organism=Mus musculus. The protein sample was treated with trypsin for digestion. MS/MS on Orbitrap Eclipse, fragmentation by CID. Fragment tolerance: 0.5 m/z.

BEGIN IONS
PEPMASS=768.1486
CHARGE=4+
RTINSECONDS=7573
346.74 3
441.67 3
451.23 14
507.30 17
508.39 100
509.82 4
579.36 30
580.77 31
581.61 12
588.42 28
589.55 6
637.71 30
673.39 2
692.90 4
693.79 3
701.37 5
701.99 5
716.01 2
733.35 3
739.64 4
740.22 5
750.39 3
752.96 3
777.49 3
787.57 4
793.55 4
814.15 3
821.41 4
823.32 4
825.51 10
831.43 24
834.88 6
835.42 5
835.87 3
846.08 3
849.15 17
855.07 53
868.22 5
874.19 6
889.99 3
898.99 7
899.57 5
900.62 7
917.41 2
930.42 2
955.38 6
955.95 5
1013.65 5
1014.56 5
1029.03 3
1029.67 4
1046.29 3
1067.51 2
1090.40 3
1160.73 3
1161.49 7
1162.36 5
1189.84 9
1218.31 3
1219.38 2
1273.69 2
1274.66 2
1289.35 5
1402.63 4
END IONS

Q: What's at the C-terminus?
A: Lysine (K).

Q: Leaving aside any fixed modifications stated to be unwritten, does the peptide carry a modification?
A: Reportable modification: yes; a TMTpro tag on the N-terminus and a TMTpro tag on K22.

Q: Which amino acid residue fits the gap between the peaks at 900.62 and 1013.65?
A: Between the peaks lies a gap of 113.03, matching leucine or isoleucine (L/I), for which the residue mass is 113.08.

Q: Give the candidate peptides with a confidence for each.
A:
- (+304.21)-GIIPTNLFLQDEDEDEDELAGK(+304.21) (almost certain, 99%)

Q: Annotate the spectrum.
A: 346.74 y4++ | 451.23 y1 | 507.30 b7++ | 508.39 y2 | 579.36 y3 | 580.77 b8++ | 588.42 b3 | 589.55 b3 M+1 | 637.71 b9++ | 777.49 y11++ | 834.88 y12++ | 898.99 y13++ | 900.62 b6 | 955.38 y14++ | 1013.65 b7 | 1029.03 y15++ | 1067.51 b16++ | 1160.73 b8 | 1189.84 b18++

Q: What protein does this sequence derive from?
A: Wolframin (Wfs1, P56695), residues 258 to 279.

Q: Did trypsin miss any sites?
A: Zero missed sites.

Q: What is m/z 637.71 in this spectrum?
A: For m/z 637.71, the assignment is b9++: the first 9 residues (GIIPTNLFL), charge 2+.

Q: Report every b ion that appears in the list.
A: b3, b6, b7, b8, b9, b16 and b18.